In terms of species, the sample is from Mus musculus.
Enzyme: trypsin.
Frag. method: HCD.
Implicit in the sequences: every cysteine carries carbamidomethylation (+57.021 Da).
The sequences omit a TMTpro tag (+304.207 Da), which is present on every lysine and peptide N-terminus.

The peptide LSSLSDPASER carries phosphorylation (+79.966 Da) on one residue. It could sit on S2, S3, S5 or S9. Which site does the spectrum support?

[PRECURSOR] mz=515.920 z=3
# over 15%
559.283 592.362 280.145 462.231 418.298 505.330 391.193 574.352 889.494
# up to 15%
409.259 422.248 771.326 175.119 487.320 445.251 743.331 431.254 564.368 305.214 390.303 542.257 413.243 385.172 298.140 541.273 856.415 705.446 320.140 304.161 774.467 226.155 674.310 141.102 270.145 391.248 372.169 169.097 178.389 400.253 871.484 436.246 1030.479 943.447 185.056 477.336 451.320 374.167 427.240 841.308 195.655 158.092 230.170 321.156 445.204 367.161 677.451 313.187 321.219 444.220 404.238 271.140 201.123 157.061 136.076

b3+ at 592.362, b4+ at 705.446 and y7+ at 841.308: consistent with S5, not with S3. Localization to S5 is in line with b2+ at 505.330, b3+ at 592.362 and b4+ at 705.446; localization to S2 is not. The observation of y5++ at 280.145, y4+ at 462.231 and y5+ at 559.283 is consistent with S5 and inconsistent with S9. The modification is assigned to S5: LSSLS(ph)DPASER.

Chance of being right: 99%
Annotated peaks: 141.102 = int(PA-CO), 158.092 = y1-NH3+, 169.097 = int(PA), 175.119 = y1+, 201.123 = int(SL), 271.140 = y5-H2O++, 280.145 = y5++, 304.161 = y2+, 305.214 = cleaved tag, 372.169 = y7-H3PO4++, 374.167 = y3-NH3+, 385.172 = int(PASE), 390.303 = a1+, 391.193 = y3+, 418.298 = b1+, 444.220 = y4-H2O+, 445.204 = y4-NH3+, 462.231 = y4+, 477.336 = a2+, 487.320 = b2-H2O+, 505.330 = b2+, 541.273 = y5-H2O+, 542.257 = y5-NH3+, 559.283 = y5+, 564.368 = a3+, 574.352 = b3-H2O+, 592.362 = b3+, 674.310 = y6+, 677.451 = a4+, 705.446 = b4+, 743.331 = y7-H3PO4+, 774.467 = b5-H3PO4+, 841.308 = y7+, 856.415 = y8-H3PO4+, 889.494 = b6-H3PO4+, 943.447 = y9-H3PO4+, 1030.479 = y10-H3PO4+